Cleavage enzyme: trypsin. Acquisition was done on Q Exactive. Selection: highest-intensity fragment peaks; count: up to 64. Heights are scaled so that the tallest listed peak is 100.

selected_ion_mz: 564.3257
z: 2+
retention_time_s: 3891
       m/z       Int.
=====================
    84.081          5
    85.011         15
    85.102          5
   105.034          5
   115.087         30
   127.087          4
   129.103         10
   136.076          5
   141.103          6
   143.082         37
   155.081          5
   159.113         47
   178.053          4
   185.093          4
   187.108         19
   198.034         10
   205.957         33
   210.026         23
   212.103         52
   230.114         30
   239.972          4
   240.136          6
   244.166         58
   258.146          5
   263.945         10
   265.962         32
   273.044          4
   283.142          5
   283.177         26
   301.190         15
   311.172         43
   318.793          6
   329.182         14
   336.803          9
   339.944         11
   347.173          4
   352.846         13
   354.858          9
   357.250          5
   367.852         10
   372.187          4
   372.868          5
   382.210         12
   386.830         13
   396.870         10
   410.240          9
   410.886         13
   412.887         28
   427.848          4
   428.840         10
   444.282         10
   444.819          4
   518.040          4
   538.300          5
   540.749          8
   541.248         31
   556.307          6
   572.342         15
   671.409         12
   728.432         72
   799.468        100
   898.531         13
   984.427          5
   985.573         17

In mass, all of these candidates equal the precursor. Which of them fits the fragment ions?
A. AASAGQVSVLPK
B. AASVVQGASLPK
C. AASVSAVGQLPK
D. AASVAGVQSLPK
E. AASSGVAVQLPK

Answer: D

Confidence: 99%
Assigned peaks: y2 at 244.166 | y3 at 357.250 | y4 at 444.282 | y5 at 572.342 | y6 at 671.409 | y7 at 728.432 | y8 at 799.468 | y9 at 898.531 | y10 at 985.573 | b2 at 143.082 | b3 at 230.114 | b4 at 329.182 | b7 at 556.307 | y1-H2O at 129.103 | b3-H2O at 212.103 | b4-H2O at 311.172 | b5-H2O at 382.210 | b7-H2O at 538.300 | a2 at 115.087 | a4 at 301.190 | int. SV-CO at 159.113 | int. SV at 187.108 | int. ASV-H2O at 240.136 | int. ASV at 258.146 | int. GVQS at 372.187 | K-NH3 immonium at 84.081